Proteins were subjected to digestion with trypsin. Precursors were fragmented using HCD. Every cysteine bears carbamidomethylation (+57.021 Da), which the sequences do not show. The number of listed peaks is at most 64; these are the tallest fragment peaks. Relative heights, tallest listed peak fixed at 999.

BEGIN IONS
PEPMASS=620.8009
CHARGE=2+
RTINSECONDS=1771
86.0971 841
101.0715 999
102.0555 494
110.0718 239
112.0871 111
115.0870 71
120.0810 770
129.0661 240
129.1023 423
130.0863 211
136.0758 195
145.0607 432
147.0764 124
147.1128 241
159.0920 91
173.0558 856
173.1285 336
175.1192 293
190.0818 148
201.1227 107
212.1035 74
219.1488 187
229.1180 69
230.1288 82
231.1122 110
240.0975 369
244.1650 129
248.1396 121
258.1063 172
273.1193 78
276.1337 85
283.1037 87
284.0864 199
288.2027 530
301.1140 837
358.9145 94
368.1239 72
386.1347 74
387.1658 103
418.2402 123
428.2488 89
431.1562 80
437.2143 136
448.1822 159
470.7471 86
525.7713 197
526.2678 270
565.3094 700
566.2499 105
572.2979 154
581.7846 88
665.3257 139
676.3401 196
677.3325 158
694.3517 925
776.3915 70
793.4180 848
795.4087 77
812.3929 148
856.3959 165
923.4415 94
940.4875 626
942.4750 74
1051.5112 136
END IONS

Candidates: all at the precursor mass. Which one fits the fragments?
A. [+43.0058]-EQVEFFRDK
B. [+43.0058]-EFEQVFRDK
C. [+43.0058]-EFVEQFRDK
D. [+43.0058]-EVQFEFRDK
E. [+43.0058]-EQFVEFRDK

E, [+43.0058]-EQFVEFRDK.

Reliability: almost certain
Explained peaks:
* 147.1128 = y1
* 418.2402 = y3
* 565.3094 = y4
* 694.3517 = y5
* 793.4180 = y6
* 940.4875 = y7
* 470.7471 = y7++
* 173.0558 = b1
* 301.1140 = b2
* 448.1822 = b3
* 129.1023 = y1-H2O
* 130.0863 = y1-NH3
* 676.3401 = y5-H2O
* 776.3915 = y6-NH3
* 1051.5112 = y8-NH3
* 525.7713 = y8-H2O++
* 526.2678 = y8-NH3++
* 283.1037 = b2-H2O
* 284.0864 = b2-NH3
* 431.1562 = b3-NH3
* 145.0607 = a1
* 273.1193 = a2
* 201.1227 = internal VE-CO
* 229.1180 = internal VE
* 248.1396 = internal QF-CO
* 276.1337 = internal QF
* 101.0715 = Imm-Q
* 102.0555 = Imm-E
* 112.0871 = Imm-R-NH3
* 120.0810 = Imm-F